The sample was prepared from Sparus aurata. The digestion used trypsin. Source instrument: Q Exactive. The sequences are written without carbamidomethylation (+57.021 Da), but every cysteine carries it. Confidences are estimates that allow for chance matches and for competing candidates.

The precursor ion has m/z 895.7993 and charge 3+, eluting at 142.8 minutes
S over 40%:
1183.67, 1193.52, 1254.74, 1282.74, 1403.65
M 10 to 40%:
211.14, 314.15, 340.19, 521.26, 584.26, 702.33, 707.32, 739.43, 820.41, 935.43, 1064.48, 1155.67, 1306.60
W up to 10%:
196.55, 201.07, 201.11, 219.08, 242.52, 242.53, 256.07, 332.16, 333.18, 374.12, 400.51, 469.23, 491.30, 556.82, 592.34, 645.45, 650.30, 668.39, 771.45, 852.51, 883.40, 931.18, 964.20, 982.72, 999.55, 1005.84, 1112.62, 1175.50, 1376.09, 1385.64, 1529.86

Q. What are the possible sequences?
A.
* MSLLGLRPMLAVPIEEDLGESTGEK (99%)

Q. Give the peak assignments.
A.
201.07,b2-H2O
211.14,int PI
219.08,b2
314.15,b3-H2O
332.16,b3
333.18,y3
340.19,int PIE
374.12,int EED
469.23,int PIEE
521.26,y5
556.82,b10++
584.26,int PIEED
592.34,b11++
650.30,y6
702.33,y13++
707.32,y7
771.45,b7
820.41,y8
935.43,y9
999.55,b9
1064.48,y10
1112.62,b10
1155.67,a11
1175.50,y11-H2O
1183.67,b11
1193.52,y11
1254.74,a12
1282.74,b12
1306.60,y12
1385.64,y13-H2O
1403.65,y13

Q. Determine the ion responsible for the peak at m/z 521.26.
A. The peak at m/z 521.26 comes from y5, that is, the last 5 residues (STGEK), charge 1+.